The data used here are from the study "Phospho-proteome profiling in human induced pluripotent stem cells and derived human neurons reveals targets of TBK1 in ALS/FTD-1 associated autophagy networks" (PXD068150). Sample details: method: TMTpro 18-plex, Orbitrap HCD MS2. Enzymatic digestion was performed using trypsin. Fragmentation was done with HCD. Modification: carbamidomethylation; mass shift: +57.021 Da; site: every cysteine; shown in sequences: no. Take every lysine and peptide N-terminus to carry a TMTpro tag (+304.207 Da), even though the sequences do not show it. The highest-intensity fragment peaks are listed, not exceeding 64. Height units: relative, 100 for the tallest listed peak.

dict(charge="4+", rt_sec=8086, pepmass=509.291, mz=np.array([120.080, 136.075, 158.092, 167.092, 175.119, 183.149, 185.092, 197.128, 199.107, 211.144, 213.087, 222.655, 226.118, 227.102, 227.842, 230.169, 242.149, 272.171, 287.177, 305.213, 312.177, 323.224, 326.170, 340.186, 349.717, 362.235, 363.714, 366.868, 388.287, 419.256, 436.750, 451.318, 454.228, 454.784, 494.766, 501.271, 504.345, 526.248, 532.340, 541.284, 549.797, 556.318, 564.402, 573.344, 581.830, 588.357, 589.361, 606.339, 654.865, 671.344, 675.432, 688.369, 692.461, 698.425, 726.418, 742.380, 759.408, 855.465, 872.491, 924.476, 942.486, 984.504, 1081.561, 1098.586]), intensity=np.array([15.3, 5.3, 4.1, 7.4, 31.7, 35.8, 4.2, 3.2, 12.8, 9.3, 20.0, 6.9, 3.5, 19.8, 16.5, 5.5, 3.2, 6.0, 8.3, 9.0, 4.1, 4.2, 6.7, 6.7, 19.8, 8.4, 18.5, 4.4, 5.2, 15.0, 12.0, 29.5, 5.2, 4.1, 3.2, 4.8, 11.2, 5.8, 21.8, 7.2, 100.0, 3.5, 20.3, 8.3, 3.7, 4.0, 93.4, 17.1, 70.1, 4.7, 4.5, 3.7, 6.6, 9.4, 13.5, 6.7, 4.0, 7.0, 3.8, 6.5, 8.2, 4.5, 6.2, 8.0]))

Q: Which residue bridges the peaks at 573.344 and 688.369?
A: The difference is 115.025, which corresponds to aspartate (D), residue mass 115.027.

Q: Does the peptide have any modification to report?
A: Nope.

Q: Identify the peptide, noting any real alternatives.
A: GGLGHPLPELADELRR (confidence 99%)

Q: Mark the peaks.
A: [(158.092, "y1-NH3+"), (175.119, "y1+"), (183.149, "internal-PL-CO"), (199.107, "internal-PE-CO"), (211.144, "internal-PL"), (222.655, "y3++"), (227.102, "internal-PE"), (287.177, "y4++"), (305.213, "whole tag"), (340.186, "internal-LPE"), (362.235, "b1+"), (363.714, "b5++"), (366.868, "y9+++"), (419.256, "b2+"), (436.750, "y7++"), (501.271, "y8++"), (504.345, "a3+"), (526.248, "internal-PELAD"), (532.340, "b3+"), (541.284, "y9-NH3++"), (549.797, "y9++"), (556.318, "y4-NH3+"), (573.344, "y4+"), (581.830, "b9++"), (589.361, "b4+"), (606.339, "y10++"), (654.865, "y11++"), (671.344, "y5-NH3+"), (688.369, "y5+"), (698.425, "a5+"), (726.418, "b5+"), (742.380, "y6-NH3+"), (759.408, "y6+"), (855.465, "y7-NH3+"), (872.491, "y7+"), (984.504, "y8-NH3+"), (1081.561, "y9-NH3+"), (1098.586, "y9+")]

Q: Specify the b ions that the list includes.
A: b1, b2, b3, b4, b5 and b9.

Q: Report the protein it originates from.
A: Semaphorin-4C (SEMA4C, Q9C0C4), residues 800 to 815.

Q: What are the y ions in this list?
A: y1, y3, y4, y5, y6, y7, y8, y9, y10 and y11.